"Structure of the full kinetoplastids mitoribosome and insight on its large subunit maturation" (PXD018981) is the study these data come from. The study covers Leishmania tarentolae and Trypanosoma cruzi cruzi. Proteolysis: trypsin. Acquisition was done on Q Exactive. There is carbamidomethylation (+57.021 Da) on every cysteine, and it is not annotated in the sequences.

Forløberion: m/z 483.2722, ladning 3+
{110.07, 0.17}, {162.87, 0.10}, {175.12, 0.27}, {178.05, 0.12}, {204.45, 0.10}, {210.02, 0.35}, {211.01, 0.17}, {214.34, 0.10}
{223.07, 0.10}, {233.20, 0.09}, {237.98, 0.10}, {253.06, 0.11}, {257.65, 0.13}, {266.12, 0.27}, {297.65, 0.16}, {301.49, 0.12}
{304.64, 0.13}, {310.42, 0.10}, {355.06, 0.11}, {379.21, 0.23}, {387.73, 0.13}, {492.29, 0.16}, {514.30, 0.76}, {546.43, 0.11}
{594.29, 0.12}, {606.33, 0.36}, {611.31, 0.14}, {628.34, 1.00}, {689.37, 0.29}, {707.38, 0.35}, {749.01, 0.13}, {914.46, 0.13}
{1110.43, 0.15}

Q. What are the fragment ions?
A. {"175.12": "y_1", "514.30": "y_4", "257.65": "y_4^2", "628.34": "y_5", "266.12": "b_2", "379.21": "b_3", "492.29": "b_4", "606.33": "b_5", "707.38": "b_6", "611.31": "y_5-NH3", "689.37": "b_6-H2O", "110.07": "imm. H"}

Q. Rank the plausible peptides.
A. HQILNTLNPLER (0.99)

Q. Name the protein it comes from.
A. Putative 2-oxoglutarate dehydrogenase subunit (C3747_9g293, A0A2V2XGN7, Trypanosoma cruzi), residues 210 to 221; the same sequence is also encoded elsewhere (other genes: 2).